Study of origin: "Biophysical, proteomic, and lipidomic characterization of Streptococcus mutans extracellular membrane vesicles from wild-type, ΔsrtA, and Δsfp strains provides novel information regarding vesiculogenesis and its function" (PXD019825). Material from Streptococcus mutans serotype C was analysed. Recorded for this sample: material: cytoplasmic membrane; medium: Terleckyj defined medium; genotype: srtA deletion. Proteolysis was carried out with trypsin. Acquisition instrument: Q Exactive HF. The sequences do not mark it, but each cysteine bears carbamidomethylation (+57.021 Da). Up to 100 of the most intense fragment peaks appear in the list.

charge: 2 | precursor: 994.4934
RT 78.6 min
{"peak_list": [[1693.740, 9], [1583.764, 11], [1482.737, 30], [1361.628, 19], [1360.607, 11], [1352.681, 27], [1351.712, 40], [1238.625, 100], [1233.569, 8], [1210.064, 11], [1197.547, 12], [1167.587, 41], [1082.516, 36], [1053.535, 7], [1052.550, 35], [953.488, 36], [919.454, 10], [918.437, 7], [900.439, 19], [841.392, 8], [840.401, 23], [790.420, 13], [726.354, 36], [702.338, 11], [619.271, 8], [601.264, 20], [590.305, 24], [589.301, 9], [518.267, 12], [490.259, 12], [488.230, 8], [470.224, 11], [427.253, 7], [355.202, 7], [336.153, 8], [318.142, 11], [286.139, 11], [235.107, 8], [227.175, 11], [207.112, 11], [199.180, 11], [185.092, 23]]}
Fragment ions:
518.267	y5
589.301	y6 +A
726.354	y7 +H
840.401	y8 +N
953.488	y9 +L
1052.550	y10 +V
1167.587	y11 +D
1238.625	y12 +A
1351.712	y13 +I
1482.737	y14 +M
1583.764	y15 +T
185.092	b2-18
286.139	b3-18
488.230	b5-18
619.271	b6-18
918.437	b9-18
ID: TTTTTMIADVLNHAGQSAR
Match probability: 99%
Close rivals: n/a
Molecular formula: C81H138N26O30S; Precursor error: -3.5 ppm; Matched intensity: 56%; Backbone bonds with an ion: 11 of 18; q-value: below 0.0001; Protein match: UDP-N-acetylmuramoylalanine--D-glutamate ligase (murD, Q8DVE3); Location: 124-142; Species: Streptococcus mutans; Neutral mass: 1986.972 Da; Order not shown by the fragments: G15-R19